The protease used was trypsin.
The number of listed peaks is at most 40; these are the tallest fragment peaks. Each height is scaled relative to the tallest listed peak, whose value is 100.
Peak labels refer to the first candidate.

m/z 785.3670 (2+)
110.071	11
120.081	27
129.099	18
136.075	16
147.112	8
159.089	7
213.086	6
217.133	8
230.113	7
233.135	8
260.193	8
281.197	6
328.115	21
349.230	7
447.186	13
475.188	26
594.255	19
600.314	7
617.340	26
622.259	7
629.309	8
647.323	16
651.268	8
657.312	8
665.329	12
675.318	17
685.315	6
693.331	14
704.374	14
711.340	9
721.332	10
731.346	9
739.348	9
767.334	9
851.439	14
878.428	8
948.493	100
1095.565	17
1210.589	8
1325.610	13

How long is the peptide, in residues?
Residues: 13.

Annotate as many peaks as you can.
y_5 617.340, y_6 704.374, y_7 851.439, y_8 948.493, y_9 1095.565, y_10 1210.589, y_11 1325.610, b_4 475.188, b_5 622.259, y_5-NH3 600.314, a_2 217.133, a_4 447.186, a_5 594.255, internal PD 213.086, internal PDD 328.115, imm(F) 120.081

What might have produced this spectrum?
1) FPDDFPFSPPTFR - fairly high, 90%

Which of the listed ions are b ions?
b4 and b5.

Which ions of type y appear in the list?
y5, y6, y7, y8, y9, y10 and y11.

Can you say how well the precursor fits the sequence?
Calculation gives m/z 785.3723, hence an error of -6.7 ppm.